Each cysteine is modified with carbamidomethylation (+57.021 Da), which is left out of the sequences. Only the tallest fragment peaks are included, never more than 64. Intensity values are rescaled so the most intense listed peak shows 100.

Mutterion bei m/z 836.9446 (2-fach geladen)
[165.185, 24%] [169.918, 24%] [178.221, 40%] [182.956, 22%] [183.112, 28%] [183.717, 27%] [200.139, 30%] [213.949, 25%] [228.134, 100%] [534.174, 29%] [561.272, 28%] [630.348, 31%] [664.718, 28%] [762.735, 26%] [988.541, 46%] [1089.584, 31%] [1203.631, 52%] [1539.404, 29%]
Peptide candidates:
  LNLENTTEKINQQK - 0.90
Modifications: none
Formula: C70H121N21O26
Calculated monoisotopic mass: 1671.8792 Da
Error: -2.7 ppm
Cleavages seen: 5 of 13
Protein's organism: Flavobacterium johnsoniae
Measured neutral mass: 1671.875 Da
Stretches of unproven order: L1-N2, L3-E4, T7-K9, I10-K14
Fragment matches: {"b2": 228.134, "y10": 1203.631, "y8": 988.541, "y5": 630.348, "y9": 1089.584, "a2": 200.139}

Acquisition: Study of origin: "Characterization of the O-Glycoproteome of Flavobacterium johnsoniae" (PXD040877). Source species: Flavobacterium johnsoniae UW101. Sample details: strain: UW101; extract: SDS-PAGE gel bands, trypsin digest. Digestion protease: trypsin. Instrument | Orbitrap Fusion Lumos.